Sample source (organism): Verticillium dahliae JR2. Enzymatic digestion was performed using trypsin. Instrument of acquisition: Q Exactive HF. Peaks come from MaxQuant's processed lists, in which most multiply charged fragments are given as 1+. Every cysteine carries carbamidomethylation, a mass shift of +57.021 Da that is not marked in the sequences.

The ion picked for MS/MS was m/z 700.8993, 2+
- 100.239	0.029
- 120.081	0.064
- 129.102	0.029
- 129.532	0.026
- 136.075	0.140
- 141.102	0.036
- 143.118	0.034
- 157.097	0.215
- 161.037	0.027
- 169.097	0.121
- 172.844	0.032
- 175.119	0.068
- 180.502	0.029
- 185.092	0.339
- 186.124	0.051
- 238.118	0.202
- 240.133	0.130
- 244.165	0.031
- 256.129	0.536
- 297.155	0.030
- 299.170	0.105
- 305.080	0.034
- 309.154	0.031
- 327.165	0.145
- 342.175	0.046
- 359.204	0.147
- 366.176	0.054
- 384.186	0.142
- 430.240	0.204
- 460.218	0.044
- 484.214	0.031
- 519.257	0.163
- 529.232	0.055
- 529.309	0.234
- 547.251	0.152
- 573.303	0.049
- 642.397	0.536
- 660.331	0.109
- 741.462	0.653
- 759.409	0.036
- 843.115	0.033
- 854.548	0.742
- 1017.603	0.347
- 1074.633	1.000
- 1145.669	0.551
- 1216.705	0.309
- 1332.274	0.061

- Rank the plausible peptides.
  SPAAGYLVIVAPSR [99%]

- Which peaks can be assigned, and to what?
  175.12 -> y1; 359.20 -> y3; 430.24 -> y4; 529.31 -> y5; 642.40 -> y6; 741.46 -> y7; 854.55 -> y8; 1017.60 -> y9; 1074.63 -> y10; 1145.67 -> y11; 1216.71 -> y12; 185.09 -> b2; 256.13 -> b3; 327.17 -> b4; 384.19 -> b5; 547.25 -> b6; 660.33 -> b7; 759.41 -> b8; 342.18 -> y3-17; 238.12 -> b3-18; 309.15 -> b4-18; 366.18 -> b5-18; 157.10 -> a2; 299.17 -> a4; 519.26 -> a6; 141.10 -> internal-PA-28; 169.10 -> internal-PA; 240.13 -> internal-PAA; 297.16 -> internal-PAAG; 460.22 -> internal-PAAGY; 573.30 -> internal-PAAGYL; 136.08 -> Y immonium

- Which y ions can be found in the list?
  y1, y3, y4, y5, y6, y7, y8, y9, y10, y11 and y12.